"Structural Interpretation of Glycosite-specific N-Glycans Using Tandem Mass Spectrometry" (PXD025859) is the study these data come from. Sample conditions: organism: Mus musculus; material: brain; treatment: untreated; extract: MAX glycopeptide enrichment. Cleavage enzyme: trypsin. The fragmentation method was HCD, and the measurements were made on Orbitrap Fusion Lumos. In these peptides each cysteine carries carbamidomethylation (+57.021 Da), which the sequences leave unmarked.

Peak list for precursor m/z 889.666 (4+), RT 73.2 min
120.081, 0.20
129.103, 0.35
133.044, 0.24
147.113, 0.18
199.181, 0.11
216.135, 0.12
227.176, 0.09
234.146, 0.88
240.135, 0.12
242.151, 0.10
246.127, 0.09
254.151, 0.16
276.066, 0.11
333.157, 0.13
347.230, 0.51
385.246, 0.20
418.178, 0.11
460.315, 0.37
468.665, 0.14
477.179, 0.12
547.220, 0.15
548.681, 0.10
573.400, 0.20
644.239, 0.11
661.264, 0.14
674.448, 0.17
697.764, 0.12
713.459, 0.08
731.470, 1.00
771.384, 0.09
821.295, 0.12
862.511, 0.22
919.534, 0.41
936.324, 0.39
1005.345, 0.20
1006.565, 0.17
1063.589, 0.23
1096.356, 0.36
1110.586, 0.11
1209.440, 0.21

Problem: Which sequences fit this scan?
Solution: KECENCDCLQGFQLTHSLGGGTGSGMGTLLISK (confidence 0.99)

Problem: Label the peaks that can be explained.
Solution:
- y(7), 731.47
- y(2), 234.15
- y(3), 347.23
- y(9), 919.53
- b(7), 936.32
- y(4), 460.32
- b(8), 1096.36
- y(1)-H2O, 129.10
- C(cam) immonium, 133.04
- y(11), 1063.59
- y(8), 862.51
- b(9), 1209.44
- y(5), 573.40
- internal-GTLL, 385.25
- F immonium, 120.08
- y(1), 147.11
- y(6), 674.45
- y(10), 1006.57
- b(4), 547.22
- b(7) 2+, 468.67
- b(5), 661.26
- internal-QGF, 333.16
- y(2)-H2O, 216.14
- b(11) 2+, 697.76
- b(2)-H2O, 240.14
- b(6), 821.30
- b(5)-NH3, 644.24
- internal-LL-CO, 199.18
- internal-CD, 276.07
- b(3), 418.18
- internal-LQ, 242.15
- b(8) 2+, 548.68
- internal-LL, 227.18
- y(7)-H2O, 713.46

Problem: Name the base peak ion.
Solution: The ion observed at m/z 731.470 is y(7). It represents the last 7 residues (GTLLISK), charge 1+.